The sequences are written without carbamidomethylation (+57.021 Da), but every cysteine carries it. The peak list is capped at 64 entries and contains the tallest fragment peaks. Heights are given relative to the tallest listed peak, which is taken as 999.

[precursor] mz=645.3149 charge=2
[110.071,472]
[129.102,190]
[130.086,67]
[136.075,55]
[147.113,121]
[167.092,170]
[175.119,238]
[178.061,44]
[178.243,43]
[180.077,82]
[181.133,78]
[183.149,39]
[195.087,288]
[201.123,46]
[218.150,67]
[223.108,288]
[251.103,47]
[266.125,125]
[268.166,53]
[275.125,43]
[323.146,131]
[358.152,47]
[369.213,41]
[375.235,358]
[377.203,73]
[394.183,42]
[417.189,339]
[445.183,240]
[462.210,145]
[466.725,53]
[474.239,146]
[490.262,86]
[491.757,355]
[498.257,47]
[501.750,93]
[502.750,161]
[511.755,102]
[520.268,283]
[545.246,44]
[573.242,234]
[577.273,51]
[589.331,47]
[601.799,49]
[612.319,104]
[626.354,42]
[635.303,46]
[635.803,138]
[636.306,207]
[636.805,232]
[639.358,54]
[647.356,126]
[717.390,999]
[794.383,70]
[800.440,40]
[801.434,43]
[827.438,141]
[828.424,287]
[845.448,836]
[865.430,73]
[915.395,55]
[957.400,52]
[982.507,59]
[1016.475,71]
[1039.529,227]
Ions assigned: 175.119 = y1 +R; 375.235 = y3 +TV; 490.262 = y4 +D; 589.331 = y5 +V; 717.390 = y7 +AG; 845.448 = y8 +Q; 982.507 = y9 +H; 491.757 = y9^2+; 1039.529 = y10 +G; 520.268 = y10^2+; 601.799 = y11^2+ +Y; 251.103 = b2 +SY; 445.183 = b4 +GH; 573.242 = b5 +Q; 915.395 = b9; 827.438 = y8-H2O; 828.424 = y8-NH3; 511.755 = y10-NH3^2+; 223.108 = a2; 417.189 = a4; 545.246 = a5; 636.306 = precursor-H2O^2+; 636.805 = precursor-NH3^2+; 167.092 = internal GH-CO; 195.087 = internal GH; 201.123 = internal TV; 266.125 = internal HQ; 323.146 = internal GHQ; 358.152 = internal YGH; 394.183 = internal GHQA; 110.071 = immonium H; 136.075 = immonium Y
Putative peptide: SYGHQAGVDTVR
Conf.: very strong, 99%
PTMs: none | Formula: C54H84N18O19 | Calculated monoisotopic mass: 1288.6160 Da | Backbone bonds with an ion: 9 of 11 | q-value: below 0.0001 | Stretches of unproven order: A6-G7, T10-V11

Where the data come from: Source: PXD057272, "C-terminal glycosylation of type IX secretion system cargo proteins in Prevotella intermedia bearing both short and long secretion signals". Sample origin: Prevotella intermedia ATCC 25611 = DSM 20706. The sample: strain: ATCC 25611; medium: brain-heart infusion and tryptic soy broth with hemin, vitamin K and cysteine; time: 24 h growth. Cleavage enzyme: trypsin. The spectra were recorded on Orbitrap Fusion Lumos.